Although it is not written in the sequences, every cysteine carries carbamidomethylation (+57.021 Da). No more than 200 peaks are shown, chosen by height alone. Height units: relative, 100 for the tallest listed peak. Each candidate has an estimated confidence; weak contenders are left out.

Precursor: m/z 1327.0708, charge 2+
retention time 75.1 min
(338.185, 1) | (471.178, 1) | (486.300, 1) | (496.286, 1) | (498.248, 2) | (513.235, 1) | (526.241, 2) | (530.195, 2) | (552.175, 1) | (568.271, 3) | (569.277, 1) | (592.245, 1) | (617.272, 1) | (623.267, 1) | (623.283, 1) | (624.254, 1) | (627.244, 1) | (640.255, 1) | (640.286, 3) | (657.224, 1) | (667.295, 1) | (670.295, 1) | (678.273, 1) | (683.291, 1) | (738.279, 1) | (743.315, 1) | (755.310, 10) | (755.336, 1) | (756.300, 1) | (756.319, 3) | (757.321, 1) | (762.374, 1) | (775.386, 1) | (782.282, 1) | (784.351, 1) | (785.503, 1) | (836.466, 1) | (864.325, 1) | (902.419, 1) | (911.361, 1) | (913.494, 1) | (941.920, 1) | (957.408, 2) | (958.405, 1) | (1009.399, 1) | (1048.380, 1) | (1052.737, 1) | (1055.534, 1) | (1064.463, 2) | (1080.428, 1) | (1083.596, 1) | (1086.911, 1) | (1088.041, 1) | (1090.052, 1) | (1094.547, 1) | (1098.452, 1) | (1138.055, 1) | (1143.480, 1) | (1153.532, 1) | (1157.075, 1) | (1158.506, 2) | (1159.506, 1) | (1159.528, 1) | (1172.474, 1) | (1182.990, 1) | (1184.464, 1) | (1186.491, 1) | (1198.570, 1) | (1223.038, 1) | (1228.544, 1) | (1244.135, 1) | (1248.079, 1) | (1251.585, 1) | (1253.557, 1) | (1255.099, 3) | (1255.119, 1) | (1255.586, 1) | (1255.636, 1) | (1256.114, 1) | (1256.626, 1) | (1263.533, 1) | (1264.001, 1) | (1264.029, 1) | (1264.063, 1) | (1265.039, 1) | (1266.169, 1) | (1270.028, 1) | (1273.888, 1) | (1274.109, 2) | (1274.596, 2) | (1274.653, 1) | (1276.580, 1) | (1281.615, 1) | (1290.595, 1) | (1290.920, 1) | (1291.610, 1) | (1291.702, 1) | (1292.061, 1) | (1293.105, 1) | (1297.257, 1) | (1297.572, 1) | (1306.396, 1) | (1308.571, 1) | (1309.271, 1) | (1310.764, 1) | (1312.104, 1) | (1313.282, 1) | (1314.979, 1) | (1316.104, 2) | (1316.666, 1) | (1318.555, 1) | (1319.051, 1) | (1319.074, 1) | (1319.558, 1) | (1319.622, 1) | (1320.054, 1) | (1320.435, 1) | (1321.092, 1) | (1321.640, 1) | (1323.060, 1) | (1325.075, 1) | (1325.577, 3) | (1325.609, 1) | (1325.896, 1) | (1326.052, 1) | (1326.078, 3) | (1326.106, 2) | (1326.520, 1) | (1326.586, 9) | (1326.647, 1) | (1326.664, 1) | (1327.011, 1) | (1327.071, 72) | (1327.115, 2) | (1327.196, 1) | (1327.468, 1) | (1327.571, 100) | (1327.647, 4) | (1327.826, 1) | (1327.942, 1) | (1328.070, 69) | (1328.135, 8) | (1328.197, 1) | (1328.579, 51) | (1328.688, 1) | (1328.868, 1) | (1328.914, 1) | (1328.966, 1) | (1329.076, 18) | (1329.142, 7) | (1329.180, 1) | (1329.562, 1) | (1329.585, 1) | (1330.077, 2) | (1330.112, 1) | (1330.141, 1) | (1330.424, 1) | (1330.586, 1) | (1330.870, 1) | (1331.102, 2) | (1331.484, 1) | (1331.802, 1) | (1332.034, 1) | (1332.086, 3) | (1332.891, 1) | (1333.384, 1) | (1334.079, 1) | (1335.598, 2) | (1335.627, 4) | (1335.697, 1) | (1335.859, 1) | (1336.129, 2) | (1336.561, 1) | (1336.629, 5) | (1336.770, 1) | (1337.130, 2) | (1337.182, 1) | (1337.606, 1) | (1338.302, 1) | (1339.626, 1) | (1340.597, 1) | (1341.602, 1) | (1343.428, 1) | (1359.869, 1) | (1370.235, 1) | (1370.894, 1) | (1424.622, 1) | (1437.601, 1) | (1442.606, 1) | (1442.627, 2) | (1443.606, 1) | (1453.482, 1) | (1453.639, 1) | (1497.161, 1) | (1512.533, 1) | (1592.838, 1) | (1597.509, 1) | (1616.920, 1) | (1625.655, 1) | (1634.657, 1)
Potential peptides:
#1 AGPGGWNDPDMLEIGNGGMTDTEYR - fairly high, 90%
Chemical formula: C111H165N31O41S2 | Theoretical neutral mass: 2652.1221 Da | Mass error: +1.9 ppm | Intensity explained: 22% | Backbone bonds with an ion: 11 of 24 | Measured neutral mass: 2652.127 Da | Order taken from the database: A1-W6, P9-M11, E13-I14, N16-M19, T22-E23, Y24-R25
Ion assignments: [(338.19, "y2"), (498.25, "a6"), (526.24, "b6"), (568.27, "y4"), (569.28, "y4 M+1"), (623.27, "b7-NH3"), (640.29, "b7"), (683.29, "y5"), (738.28, "b8-NH3"), (755.31, "b8"), (756.32, "b8 M+1"), (757.32, "b8 M+2"), (784.35, "y6"), (1064.46, "y19^2"), (1080.43, "b11-H2O"), (1098.45, "b11"), (1143.48, "y10"), (1318.56, "precursor-NH3^2"), (1319.05, "precursor-NH3^2 M+1"), (1319.56, "precursor-NH3^2 M+2"), (1320.05, "precursor-NH3^2 M+3"), (1327.07, "precursor^2"), (1424.62, "y13-H2O"), (1442.63, "y13"), (1453.64, "b14")]

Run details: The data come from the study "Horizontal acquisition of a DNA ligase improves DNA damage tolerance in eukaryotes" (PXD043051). Source species: Adineta vaga. Conditions of this sample: material: whole animal soluble protein extract. The digestion used trypsin. MS/MS acquired on timsTOF Pro.